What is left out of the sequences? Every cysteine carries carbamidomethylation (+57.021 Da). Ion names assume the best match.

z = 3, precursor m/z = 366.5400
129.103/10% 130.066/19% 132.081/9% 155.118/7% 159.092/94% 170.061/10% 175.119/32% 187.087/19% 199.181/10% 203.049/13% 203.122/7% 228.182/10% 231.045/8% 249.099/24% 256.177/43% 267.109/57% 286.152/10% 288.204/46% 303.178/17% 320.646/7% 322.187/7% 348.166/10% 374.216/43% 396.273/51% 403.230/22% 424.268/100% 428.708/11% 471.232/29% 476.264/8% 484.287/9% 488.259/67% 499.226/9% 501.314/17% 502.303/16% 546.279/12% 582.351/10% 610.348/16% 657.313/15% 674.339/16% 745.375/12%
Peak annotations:
immonium W: 159.092
y1: 175.119
a2: 228.182
b2: 256.177
y2-NH3: 286.152
y2: 303.178
y3: 374.216
a4: 396.273
b4: 424.268
y4-NH3: 471.232
y4: 488.259
a5: 582.351
b5: 610.348
y5-NH3: 657.313
y5: 674.339
y6: 745.375
Peptide call: RVPAWNAQR [99%]
Elemental formula: C48H76N18O12; Theoretical neutral mass: 1096.5890 Da; Share of listed intensity explained: 61%; Backbone bonds with an ion: 7 of 8; Protein match: Synaptotagmin-12 (SYT12, Q8IV01); Location: 77-85; Taxon: Homo sapiens; Order not fixed by the main ion series: R1-V2

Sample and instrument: Derived from Homo sapiens. Enzymatic digestion was performed using trypsin. MS2 fragmentation method: HCD.